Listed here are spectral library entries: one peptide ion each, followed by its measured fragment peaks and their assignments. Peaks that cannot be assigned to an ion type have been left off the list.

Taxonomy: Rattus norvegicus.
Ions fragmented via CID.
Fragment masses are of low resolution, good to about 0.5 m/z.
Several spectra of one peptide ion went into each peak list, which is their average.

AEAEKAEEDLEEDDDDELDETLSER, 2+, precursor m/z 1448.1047
729.30 1075 "b7"
734.40 8520 "y6"
735.40 2333 "y6 13C"
849.40 2274 "y7"
858.30 1204 "b8"
962.40 2522 "y8"
963.50 1141 "y8 13C"
973.30 4191 "b9"
1073.50 2038 "y9-H2O"
1086.30 1221 "b10"
1091.50 9198 "y9"
1092.50 4123 "y9 13C"
1206.50 9999 "y10"
1207.50 4938 "y10 13C"
1215.50 2556 "b11"
1216.50 1341 "b11 13C"
1248.20 3230 "y21 2+"
1303.60 1465 "y22-H2O 2+ or y11-H2O"
1321.50 9257 "y11"
1322.50 4670 "y11 13C"
1339.10 1163 "y23-H2O 2+"
1344.50 2106 "b12"
1345.50 1269 "b12 13C"
1348.30 4772 "y23 2+"
1419.50 1946 "y12-NH3"
1420.60 1206 "y12-NH3 13C"
1436.50 1996 "y12"
1551.50 4289 "y13"
1552.50 2727 "y13 13C"
1574.50 4873 "b14"
1575.50 2903 "b14 13C"
1662.50 2394 "y14-H2O"
1680.60 4211 "y14"
1681.70 2722 "y14 13C"
1689.50 5014 "b15"
1690.60 3591 "b15 13C"
1791.60 1925 "y15-H2O"
1792.70 1540 "y15-H2O 13C"
1804.50 5317 "b16"
1805.60 3645 "b16 13C"
1809.50 2798 "y15"
1810.60 2076 "y15 13C"
1922.70 8466 "y16"
1923.70 7079 "y16 13C"
Reliability: 99%